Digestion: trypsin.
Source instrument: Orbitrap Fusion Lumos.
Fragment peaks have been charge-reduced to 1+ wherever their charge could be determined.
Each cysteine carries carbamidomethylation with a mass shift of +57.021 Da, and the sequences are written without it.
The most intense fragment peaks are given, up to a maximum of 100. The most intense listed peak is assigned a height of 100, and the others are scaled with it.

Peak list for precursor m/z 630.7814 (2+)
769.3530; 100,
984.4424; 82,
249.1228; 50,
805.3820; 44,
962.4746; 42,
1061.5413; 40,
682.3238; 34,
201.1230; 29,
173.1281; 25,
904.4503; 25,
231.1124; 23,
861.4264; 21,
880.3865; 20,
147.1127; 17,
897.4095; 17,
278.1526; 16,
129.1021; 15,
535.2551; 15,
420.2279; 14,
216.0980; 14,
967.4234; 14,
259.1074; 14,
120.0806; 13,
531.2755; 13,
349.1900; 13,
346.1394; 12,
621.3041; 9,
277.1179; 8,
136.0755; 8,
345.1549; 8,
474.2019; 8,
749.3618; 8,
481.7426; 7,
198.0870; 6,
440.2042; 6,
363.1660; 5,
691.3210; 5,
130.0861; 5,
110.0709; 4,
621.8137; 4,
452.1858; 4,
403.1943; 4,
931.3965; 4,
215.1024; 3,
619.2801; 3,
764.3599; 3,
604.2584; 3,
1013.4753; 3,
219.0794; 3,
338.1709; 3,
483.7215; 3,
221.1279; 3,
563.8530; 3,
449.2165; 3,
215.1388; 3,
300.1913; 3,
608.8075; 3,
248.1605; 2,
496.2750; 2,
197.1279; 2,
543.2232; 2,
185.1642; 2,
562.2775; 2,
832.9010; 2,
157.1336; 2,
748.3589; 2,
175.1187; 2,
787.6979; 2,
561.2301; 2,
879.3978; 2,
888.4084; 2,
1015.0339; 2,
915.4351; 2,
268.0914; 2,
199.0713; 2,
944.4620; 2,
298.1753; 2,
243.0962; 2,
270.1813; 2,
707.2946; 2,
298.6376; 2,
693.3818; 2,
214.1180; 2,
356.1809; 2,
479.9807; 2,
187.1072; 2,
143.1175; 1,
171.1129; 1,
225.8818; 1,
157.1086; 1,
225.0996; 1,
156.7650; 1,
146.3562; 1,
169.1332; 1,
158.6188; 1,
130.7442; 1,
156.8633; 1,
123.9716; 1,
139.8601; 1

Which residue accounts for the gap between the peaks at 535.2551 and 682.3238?
The residue mass of phenylalanine (F) is 147.0684, which matches the gap of 147.0687.

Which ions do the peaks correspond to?
immonium F 120.08
y1-H2O 129.10
y1-NH3 130.09
y1 147.11
internal-SQ-H2O 198.09
internal-SQ 216.10
a2 249.12
b2-H2O 259.11
b2 277.12
y2 278.15
internal-FSQ-H2O 345.15
b3-H2O 346.14
y3 349.19
internal-FSQ 363.17
y4-NH3 403.19
y4 420.23
y8-H2O++ 440.20
y8++ 449.22
b4-H2O 474.20
y9-H2O++ 483.72
y5 535.26
b5-H2O 561.23
y6 682.32
y7 769.35
y8-H2O 879.40
y8-NH3 880.39
y8 897.41
y9-NH3 967.42
y9 984.44

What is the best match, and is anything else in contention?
{"EFSQSFDAAMK": "99%"}

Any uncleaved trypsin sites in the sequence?
Zero missed sites.

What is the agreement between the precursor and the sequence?
Compared with the calculated m/z (630.7819), the error amounts to -0.8 ppm.

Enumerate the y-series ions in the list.
y1, y2, y3, y4, y5, y6, y7, y8 and y9.

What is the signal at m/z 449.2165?
m/z 449.2165 is labelled y8++, which refers to the last 8 residues (QSFDAAMK), charge 2+.